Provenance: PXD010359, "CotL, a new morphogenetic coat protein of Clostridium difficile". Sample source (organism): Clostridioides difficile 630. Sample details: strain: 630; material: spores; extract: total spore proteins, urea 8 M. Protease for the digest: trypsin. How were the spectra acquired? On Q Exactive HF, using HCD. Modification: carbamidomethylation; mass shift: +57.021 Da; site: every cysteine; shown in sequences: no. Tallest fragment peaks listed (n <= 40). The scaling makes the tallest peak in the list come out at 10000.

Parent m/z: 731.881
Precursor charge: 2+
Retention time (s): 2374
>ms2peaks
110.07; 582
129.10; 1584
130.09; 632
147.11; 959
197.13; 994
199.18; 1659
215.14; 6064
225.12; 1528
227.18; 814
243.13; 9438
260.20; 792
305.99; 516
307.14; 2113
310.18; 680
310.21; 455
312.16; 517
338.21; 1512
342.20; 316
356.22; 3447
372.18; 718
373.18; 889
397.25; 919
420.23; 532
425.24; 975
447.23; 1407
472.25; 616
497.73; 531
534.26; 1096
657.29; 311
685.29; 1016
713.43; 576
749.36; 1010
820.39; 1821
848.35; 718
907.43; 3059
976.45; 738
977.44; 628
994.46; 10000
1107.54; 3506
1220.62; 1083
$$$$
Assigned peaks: 147.11 y1; 310.18 y2; 447.23 y3; 534.26 y4; 749.36 y6; 820.39 y7; 907.43 y8; 994.46 y9; 497.73 y9^2+; 1107.54 y10; 1220.62 y11; 243.13 b2; 356.22 b3; 129.10 y1-H2O; 130.09 y1-NH3; 976.45 y9-H2O; 977.44 y9-NH3; 225.12 b2-H2O; 338.21 b3-H2O; 215.14 a2; 199.18 internal LL-CO; 227.18 internal LL; 110.07 imm(H)
Peptide candidates:
1) ELLISSANTSHYK - 99%
Modifications: none; Formula: C64H103N17O22; Monoisotopic mass: 1461.7464 Da; Intensity explained: 81%; Bond coverage: 10 of 12; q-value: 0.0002; Protein: Transcriptional regulator, Crp family (CD630_06290, Q189H6); Location: 26-38; Order not fixed by the main ion series: E1-L2, N8-T9